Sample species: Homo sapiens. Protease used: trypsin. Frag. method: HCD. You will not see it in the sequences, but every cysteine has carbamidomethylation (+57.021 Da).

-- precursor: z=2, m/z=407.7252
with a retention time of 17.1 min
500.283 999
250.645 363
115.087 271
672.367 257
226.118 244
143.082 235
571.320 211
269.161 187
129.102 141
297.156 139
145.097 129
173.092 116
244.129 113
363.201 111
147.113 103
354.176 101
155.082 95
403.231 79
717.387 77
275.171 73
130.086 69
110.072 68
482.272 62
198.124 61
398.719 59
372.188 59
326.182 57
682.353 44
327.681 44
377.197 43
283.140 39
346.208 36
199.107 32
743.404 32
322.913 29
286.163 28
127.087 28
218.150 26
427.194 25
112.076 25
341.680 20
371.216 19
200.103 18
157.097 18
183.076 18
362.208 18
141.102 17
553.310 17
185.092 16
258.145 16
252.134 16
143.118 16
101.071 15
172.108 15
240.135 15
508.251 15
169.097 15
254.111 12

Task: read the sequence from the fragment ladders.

Since the precursor at m/z 407.7252 has charge 2+, its neutral mass is 813.436 Da.

For the y series, read from the C-terminus and start from water plus a proton (19.018):
y1 147.113: +128.095 = K
y2 218.150: +71.037 = A
y3 275.171: +57.021 = G
y4 346.208: +71.037 = A
y5 403.231: +57.023 = G
y6 500.283: +97.052 = P
y7 571.320: +71.037 = A
y8 672.367: +101.047 = T
y9 743.404: +71.037 = A
MH+ exceeds the last y ion by 71.04, corresponding to A

b ions in order from the N-terminus, measured from a proton (1.007):
b2 143.082: +142.075 = maybe A + A
b3 244.129: +101.047 = T

Match = AATAPGAGAK, mass (calc.) = 813.434 Da.

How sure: near certain
Assigned peaks: a(2) at 115.087 | int. PG-CO at 127.087 | y(1)-H2O at 129.102 | y(1)-NH3 at 130.086 | int. AP-CO at 141.102 | b(2) at 143.082 | int. AT-CO at 145.097 | y(1) at 147.113 | int. PG at 155.082 | int. AP at 169.097 | int. AT at 173.092 | int. AGA at 200.103 | y(2) at 218.150 | b(3)-H2O at 226.118 | b(3) at 244.129 | y(6)++ at 250.645 | y(3)-NH3 at 258.145 | y(3) at 275.171 | int. PGAG at 283.140 | y(7)++ at 286.163 | b(4)-H2O at 297.156 | y(8)-H2O++ at 327.681 | y(4) at 346.208 | int. PGAGA at 354.176 | y(9)-H2O++ at 363.201 | prec-H2O++ at 398.719 | y(5) at 403.231 | y(6) at 500.283 | y(7) at 571.320 | y(8) at 672.367 | y(9) at 743.404